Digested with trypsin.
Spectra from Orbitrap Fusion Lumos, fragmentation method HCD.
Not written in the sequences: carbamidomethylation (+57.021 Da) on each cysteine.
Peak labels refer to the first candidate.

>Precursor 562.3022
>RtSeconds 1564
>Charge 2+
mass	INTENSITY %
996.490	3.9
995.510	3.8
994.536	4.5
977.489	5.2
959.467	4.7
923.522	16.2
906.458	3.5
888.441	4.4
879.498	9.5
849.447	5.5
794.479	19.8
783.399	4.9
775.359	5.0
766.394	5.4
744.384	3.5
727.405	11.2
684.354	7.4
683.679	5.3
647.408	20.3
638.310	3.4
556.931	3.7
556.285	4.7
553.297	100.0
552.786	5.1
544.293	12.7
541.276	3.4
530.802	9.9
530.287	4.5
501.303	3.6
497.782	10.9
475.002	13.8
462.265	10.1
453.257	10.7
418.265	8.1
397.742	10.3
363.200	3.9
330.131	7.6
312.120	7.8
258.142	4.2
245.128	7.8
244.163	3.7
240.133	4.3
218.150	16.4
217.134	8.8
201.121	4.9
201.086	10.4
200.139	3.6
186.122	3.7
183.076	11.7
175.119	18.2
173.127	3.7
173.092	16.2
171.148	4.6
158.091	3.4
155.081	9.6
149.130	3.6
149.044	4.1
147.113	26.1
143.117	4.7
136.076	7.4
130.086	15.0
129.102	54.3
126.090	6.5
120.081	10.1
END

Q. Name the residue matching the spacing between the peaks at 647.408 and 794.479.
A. The gap amounts to 147.071; the matching residue is phenylalanine (F) at residue mass 147.068.

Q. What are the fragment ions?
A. 120.081: Imm-F, 129.102: y_1-H2O, 130.086: y_1-NH3, 147.113: y_1, 173.092: a_2, 183.076: b_2-H2O, 200.139: y_2-H2O, 201.086: b_2, 201.121: y_2-NH3, 218.150: y_2, 312.120: b_3-H2O, 330.131: b_3, 397.742: y_7^2+, 418.265: y_4, 453.257: y_8-H2O^2+, 462.265: y_8^2+, 497.782: y_9^2+, 553.297: precursor-H2O^2+, 647.408: y_6, 775.359: b_7-H2O, 794.479: y_7, 888.441: b_8-H2O, 906.458: b_8, 923.522: y_8, 977.489: b_9

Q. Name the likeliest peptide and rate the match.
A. EAEFTKSIAK
P(correct): 99%

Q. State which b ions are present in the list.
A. b2, b3, b8 and b9.